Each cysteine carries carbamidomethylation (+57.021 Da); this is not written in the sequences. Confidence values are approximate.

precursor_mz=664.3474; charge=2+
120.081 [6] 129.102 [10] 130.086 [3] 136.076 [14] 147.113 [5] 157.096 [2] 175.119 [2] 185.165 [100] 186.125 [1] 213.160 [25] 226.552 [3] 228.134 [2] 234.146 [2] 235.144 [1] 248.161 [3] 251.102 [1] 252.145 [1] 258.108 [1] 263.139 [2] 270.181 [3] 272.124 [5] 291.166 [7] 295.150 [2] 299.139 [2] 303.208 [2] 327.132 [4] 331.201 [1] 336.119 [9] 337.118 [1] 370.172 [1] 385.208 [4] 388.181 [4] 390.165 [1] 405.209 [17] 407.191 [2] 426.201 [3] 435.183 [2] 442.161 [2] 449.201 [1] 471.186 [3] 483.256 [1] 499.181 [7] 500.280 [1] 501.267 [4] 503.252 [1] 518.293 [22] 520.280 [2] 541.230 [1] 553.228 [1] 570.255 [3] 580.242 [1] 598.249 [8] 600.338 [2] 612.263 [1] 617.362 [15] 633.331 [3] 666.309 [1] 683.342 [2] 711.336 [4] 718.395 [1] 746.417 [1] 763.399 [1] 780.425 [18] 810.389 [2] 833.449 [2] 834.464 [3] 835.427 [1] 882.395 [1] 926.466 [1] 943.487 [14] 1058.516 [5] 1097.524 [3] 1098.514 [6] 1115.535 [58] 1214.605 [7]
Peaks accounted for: 129.102 y1-H2O, 130.086 y1-NH3, 136.076 imm Y, 147.113 y1, 157.096 int(VG), 185.165 a2, 213.160 b2, 228.134 int(LN), 234.146 y2, 235.144 int(YV-CO), 263.139 int(YV), 270.181 b3, 272.124 int(VGD), 291.166 y3, 299.139 int(YY-CO), 327.132 int(YY), 336.119 int(GDY), 385.208 b4, 388.181 y4-NH3, 405.209 y4, 426.201 int(YYV), 442.161 int(DYY), 499.181 int(GDYY), 500.280 y5-H2O, 501.267 y5-NH3, 518.293 y5, 541.230 int(DYYV), 600.338 y6-NH3, 617.362 y6, 683.342 a6, 711.336 b6, 763.399 y7-NH3, 780.425 y7, 926.466 y8-NH3, 943.487 y8, 1058.516 y9, 1097.524 y10-H2O, 1098.514 y10-NH3, 1115.535 y10, 1214.605 y11
Candidate: LVGDYYVLNGSK
Estimated confidence: 0.99
PTMs: none | Elemental formula: C61H94N14O19 | Share of listed intensity explained: 85% | Bonds covered: 11 of 11 | Protein match: Acyl-CoA dehydrogenase (Ferpe_1160, H9UCL6) | Protein positions: 143-154 | Protein's organism: Fervidobacterium pennivorans | Observed mass: 1326.680 Da | Order taken from the database: none

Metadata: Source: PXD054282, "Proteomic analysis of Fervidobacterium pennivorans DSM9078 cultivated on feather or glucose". The sample under study is from Fervidobacterium pennivorans DSM 9078. Sample conditions: strain: DSM 9078; genome: CP003260. For digestion, trypsin was used. The mass spectrometer was Orbitrap Exploris 480.